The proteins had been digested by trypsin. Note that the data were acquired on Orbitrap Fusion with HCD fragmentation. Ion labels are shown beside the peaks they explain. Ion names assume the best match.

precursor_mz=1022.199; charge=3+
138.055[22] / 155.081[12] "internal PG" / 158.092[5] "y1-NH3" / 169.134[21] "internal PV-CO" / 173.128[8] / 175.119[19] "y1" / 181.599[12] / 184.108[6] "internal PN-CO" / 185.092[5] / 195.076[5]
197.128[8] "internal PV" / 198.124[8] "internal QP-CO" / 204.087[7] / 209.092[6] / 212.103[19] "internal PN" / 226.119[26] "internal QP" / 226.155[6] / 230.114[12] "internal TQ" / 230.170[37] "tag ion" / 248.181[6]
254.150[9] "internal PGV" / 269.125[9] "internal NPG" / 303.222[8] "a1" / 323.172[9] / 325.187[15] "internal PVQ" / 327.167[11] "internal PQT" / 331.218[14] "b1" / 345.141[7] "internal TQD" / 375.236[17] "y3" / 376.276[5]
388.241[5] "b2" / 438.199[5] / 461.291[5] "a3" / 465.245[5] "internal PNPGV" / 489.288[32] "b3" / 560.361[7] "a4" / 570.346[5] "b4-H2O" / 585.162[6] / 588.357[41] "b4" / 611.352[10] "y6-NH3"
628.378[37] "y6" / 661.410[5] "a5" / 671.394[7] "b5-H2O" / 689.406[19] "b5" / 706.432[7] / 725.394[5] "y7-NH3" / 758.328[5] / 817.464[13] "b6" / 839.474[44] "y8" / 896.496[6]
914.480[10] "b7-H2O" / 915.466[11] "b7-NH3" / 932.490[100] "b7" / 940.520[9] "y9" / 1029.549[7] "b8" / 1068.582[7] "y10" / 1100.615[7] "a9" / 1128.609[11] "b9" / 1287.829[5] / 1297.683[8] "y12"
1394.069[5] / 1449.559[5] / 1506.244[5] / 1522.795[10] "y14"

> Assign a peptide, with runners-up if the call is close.
[+229.1629]-TGTVTQDPVQASQPQTQQTPNPGVSLR - 99%

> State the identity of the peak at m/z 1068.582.
The ion y10 gives the peak at m/z 1068.582; it corresponds to the last 10 residues (QTPNPGVSLR), charge 1+.

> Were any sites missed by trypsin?
None were missed.

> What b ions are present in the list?
b1, b2, b3, b4, b5, b6, b7, b8 and b9.

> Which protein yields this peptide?
Katanin p80 WD40 repeat-containing subunit B1 (Katnb1, A0A0G2JX20), residues 308 to 334.